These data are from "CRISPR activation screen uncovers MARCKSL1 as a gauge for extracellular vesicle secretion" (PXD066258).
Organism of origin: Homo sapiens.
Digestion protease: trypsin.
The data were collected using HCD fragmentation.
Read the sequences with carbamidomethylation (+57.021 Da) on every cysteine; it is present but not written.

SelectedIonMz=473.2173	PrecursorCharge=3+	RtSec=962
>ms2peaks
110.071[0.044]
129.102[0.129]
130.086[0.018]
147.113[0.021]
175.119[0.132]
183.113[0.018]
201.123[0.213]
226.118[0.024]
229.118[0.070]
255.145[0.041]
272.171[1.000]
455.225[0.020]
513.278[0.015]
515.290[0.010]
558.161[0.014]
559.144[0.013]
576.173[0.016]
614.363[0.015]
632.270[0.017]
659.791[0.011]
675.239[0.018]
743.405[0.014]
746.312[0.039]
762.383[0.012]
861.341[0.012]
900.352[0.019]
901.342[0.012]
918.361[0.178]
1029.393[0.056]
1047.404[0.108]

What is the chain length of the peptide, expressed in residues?
12 residues in total.

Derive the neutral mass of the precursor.
Applying (m/z − 1.00728) × 3 yields 1416.630 Da.

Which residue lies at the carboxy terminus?
That is arginine (R).

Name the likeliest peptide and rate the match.
VEGDNCEVKDPR, 99%

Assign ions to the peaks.
175.119 [y1]; 201.123 [a2]; 229.118 [b2]; 255.145 [y2-NH3]; 272.171 [y2]; 515.290 [y4]; 614.363 [y5]; 659.791 [y11(2+)]; 675.239 [b6]; 743.405 [y6]

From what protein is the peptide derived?
Cation-independent mannose-6-phosphate receptor (IGF2R, P11717), residues 1222 to 1233.

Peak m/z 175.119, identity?
The peak at m/z 175.119 is y1: the last residue (R), charge 1+.